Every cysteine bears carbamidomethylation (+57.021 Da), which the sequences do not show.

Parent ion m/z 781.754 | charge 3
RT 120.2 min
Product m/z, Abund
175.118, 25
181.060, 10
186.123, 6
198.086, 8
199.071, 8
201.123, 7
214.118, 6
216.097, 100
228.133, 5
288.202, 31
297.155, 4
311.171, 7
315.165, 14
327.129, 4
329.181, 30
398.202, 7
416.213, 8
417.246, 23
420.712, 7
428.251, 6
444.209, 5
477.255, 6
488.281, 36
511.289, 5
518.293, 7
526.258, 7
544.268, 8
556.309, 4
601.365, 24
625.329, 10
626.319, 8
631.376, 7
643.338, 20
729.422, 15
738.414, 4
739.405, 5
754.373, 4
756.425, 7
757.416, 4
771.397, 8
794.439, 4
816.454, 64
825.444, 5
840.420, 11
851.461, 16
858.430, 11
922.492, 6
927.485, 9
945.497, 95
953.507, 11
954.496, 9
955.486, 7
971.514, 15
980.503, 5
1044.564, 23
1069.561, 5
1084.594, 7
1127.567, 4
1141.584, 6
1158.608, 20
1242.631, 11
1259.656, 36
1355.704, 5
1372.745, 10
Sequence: SQLSQVQSLITNVESQLAEIR
Certainty: firm
Elemental formula: C99H171N29O36
Monoisotopic mass: 2342.2442 Da
Intensity explained: 84%
Backbone bonds with an ion: 19 of 20
Residues the ladder does not order: S1-Q2
Peak identities:
- 175.118: y(1)
- 186.123: int. NV-CO
- 198.086: b(2)-H2O
- 199.071: b(2)-NH3
- 201.123: int. LS
- 214.118: int. NV
- 216.097: b(2)
- 228.133: int. QV
- 288.202: y(2)
- 297.155: int. SQV-H2O
- 311.171: b(3)-H2O
- 315.165: int. SQV
- 329.181: b(3)
- 398.202: b(4)-H2O
- 416.213: b(4)
- 417.246: y(3)
- 428.251: int. LSQV
- 444.209: int. TNVE
- 488.281: y(4)
- 526.258: b(5)-H2O
- 544.268: b(5)
- 601.365: y(5)
- 625.329: b(6)-H2O
- 643.338: b(6)
- 729.422: y(6)
- 754.373: b(7)-NH3
- 771.397: b(7)
- 816.454: y(7)
- 840.420: b(8)-H2O
- 858.430: b(8)
- 927.485: y(8)-H2O
- 945.497: y(8)
- 953.507: b(9)-H2O
- 971.514: b(9)
- 1044.564: y(9)
- 1084.594: b(10)
- 1141.584: y(10)-NH3
- 1158.608: y(10)
- 1242.631: y(11)-NH3
- 1259.656: y(11)
- 1355.704: y(12)-NH3
- 1372.745: y(12)

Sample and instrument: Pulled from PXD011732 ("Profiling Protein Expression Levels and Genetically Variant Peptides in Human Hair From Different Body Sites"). The sample was sourced from Homo sapiens. The proteins had been digested by trypsin. MS2 spectra: HCD, acquired on Q Exactive.